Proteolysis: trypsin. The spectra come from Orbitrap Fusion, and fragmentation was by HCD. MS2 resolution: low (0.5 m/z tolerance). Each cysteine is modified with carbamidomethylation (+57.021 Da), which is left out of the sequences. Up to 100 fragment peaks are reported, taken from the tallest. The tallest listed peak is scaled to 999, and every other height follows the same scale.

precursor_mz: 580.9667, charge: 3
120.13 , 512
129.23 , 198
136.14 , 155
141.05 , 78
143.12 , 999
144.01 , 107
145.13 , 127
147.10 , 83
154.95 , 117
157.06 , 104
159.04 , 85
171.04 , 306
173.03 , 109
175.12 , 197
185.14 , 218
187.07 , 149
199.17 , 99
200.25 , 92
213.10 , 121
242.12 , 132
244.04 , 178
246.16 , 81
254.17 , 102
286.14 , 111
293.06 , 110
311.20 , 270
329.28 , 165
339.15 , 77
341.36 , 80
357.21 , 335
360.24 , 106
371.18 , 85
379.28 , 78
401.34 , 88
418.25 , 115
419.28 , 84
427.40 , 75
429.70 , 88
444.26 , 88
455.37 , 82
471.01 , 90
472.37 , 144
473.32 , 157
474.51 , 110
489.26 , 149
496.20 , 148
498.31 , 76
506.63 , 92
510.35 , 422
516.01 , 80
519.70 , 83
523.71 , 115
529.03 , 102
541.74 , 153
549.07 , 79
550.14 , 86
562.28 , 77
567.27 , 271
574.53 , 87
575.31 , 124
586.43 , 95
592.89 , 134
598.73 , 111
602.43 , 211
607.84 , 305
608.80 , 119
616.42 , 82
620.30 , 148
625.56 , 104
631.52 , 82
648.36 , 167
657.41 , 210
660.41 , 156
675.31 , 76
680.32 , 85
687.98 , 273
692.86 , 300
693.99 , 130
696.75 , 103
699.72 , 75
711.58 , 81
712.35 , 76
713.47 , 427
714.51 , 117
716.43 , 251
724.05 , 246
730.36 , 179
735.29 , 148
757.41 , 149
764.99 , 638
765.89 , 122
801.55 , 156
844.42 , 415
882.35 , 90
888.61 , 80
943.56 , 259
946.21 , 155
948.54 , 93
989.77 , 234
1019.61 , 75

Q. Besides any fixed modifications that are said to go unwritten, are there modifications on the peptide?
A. No, none.

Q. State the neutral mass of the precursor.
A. Using (m/z − 1.00728) × 3, the mass is 1739.878 Da.

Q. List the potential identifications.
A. ADGIAVGTLVSHMAGWR
Estimated probability: 0.99

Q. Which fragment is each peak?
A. y7 at 844.42, b4 at 357.21, y11++ at 607.84, y13++ at 692.86, y8 at 943.56, y12++ at 657.41, y1 at 175.12, b3 at 244.04, y6 at 757.41, y4 at 489.26, b2 at 187.07, y5 at 620.30, y8++ at 472.37, y3 at 418.25, y9++ at 529.03, y6++ at 379.28, b4-H2O at 339.15